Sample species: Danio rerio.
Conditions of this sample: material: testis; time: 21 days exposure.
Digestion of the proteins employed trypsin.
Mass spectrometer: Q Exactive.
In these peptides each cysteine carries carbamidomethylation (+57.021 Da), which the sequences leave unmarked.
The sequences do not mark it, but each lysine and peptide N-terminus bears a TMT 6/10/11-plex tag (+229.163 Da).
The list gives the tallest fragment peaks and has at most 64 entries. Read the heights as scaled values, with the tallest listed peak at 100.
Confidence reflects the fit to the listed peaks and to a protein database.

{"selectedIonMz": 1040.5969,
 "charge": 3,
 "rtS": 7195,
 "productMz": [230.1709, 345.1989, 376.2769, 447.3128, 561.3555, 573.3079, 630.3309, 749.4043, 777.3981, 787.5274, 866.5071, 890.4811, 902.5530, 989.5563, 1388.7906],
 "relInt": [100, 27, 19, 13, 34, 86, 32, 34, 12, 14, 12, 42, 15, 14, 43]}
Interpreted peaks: y1 376.2769, y2 447.3128, y3 561.3555, y5 787.5274, y6 902.5530, y10 1388.7906, b1 345.1989, b3 573.3079, b4 630.3309, b5 777.3981, b6 890.4811, b7 989.5563, b13²⁺ 866.5071, a5 749.4043, intact tag 230.1709
Sequence: DLDGFLVGGASLKPEFIDIINAK
Reliability: 0.99
Alternatives: nothing close
Calculated monoisotopic mass: 3118.7887 Da
Precursor error: -6.3 ppm
Intensity explained: 100%
Cleavages seen: 12 of 22
Source protein: Triosephosphate isomerase B (tpi1b, Q90XG0)
Position in protein: 225-247
Species: Danio rerio